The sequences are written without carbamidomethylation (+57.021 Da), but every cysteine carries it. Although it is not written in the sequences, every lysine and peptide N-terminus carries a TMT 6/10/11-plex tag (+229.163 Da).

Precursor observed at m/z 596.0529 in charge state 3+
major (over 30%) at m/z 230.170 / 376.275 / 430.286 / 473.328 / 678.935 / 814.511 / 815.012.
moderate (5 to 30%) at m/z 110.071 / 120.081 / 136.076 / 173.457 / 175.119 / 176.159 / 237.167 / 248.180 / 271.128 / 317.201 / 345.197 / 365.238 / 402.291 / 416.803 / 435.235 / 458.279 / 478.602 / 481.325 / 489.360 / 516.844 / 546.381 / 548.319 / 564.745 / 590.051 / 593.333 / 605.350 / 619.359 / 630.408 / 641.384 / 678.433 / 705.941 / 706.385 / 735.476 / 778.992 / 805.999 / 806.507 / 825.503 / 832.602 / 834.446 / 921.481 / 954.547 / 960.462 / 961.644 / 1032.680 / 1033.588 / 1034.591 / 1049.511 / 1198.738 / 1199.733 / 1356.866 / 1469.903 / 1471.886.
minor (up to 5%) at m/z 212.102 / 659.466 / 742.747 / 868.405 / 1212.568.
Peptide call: SIPNLAEVKK
Confidence: almost certain
Modifications: only the fixed ones | Monoisotopic mass: 1785.1333 Da | Error: +2.0 ppm | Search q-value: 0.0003 | Organism: Homo sapiens | Observed mass: 1785.137 Da | Order not shown by the fragments: V8-K9
Peak assignments:
678.935 → y8^2
230.170 → intact tag
430.286 → b2
376.275 → y1
317.201 → b1
416.803 → y3^2
402.291 → a2
590.051 → precursor-18^3
954.547 → b7
630.408 → y7^2
516.844 → y5^2
1032.680 → y5
641.384 → b4
961.644 → y4
825.503 → b6
735.476 → y9^2
705.941 → b9^2
481.325 → y4^2
1356.866 → y8
832.602 → y3

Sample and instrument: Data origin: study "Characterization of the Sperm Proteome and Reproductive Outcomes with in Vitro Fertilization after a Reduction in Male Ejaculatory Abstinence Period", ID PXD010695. Sample organism: Homo sapiens. Recorded for this sample: material: sperm from semen; clinical group: normal. Cleaved with trypsin. Note that the data were acquired on Orbitrap Fusion with HCD fragmentation.